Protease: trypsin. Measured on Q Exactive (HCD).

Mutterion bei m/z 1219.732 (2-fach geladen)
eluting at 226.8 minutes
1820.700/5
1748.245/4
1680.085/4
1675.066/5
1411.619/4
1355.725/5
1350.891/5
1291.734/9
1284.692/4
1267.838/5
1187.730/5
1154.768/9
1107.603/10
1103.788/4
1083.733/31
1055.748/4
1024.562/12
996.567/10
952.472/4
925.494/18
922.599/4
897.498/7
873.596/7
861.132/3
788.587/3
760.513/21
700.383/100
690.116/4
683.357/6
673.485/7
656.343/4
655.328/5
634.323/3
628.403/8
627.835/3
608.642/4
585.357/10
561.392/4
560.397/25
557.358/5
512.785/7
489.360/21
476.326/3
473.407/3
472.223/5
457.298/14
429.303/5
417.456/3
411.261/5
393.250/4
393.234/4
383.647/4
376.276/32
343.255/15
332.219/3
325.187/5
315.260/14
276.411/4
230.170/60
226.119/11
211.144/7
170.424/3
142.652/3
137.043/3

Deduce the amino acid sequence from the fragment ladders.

Precursor record: m/z 1219.732 | charge 2+ | neutral mass 2437.449 Da.

Reading the y ions from the C-terminus, with water plus a proton (19.018) as the start:
y1 376.276: +357.258 = K(+229.16)
y2 489.360: +113.084 = L/I
y3 560.397: +71.037 = A
y4 673.485: +113.088 = L/I
y5 760.513: +87.028 = S
y6 873.596: +113.083 = L/I
y8 1083.733: +210.137 = tentatively L/I + P, order unknown
y9 1154.768: +71.035 = A
Last y -> MH+ (whole peptide): 1283.69 = a gap (residues unknown)

b ladder, starting at 1.007 for a proton, read from the N-terminus:
b1 343.255: +342.248 = L/I with the terminal +229.16
b2 457.298: +114.043 = N
b3 585.357: +128.059 = Q
b4 700.383: +115.026 = D
b6 925.494: +225.111 = tentatively P + Q, order unknown
b7 1024.562: +99.068 = V
b9 1284.692: +260.130 = tentatively L/I + M(+15.99), or P + Y, order unknown
b10 1355.725: +71.033 = A

That gives (+229.16)-LNQD(225.111 Da)V(260.130 Da)A(210.137 Da)LSLALK(+229.16); these steps do not settle the rest. Each L may be isoleucine.

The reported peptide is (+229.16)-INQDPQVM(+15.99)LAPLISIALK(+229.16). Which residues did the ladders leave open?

Gap 225.111 -> PQ (225.111)
Gap 260.130 -> M(+15.99)L (260.119)
Gap 210.137 -> PL (210.137)
Total: 2437.438 Da calculated, 2437.449 Da from the precursor.

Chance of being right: 99%
Peaks accounted for:
211.144  int. PL
226.119  int. PQ
230.170  intact tag
315.260  a1
325.187  int. PQV
343.255  b1
376.276  y1
411.261  int. PLIS
429.303  a2
457.298  b2
472.223  int. PQVM(+15.99)
489.360  y2
557.358  a3
560.397  y3
561.392  y3 isotope
585.357  b3
656.343  int. PQVM(+15.99)LA
673.485  y4
683.357  b4-NH3
700.383  b4
760.513  y5
873.596  y6
897.498  a6
925.494  b6
996.567  a7
1024.562  b7
1083.733  y8
1107.603  b8-CH4SO
1154.768  y9
1187.730  p-CH4SO++
1284.692  b9
1291.734  b10-CH4SO
1350.891  y11-CH4SO
1355.725  b10
1675.066  y14-CH4SO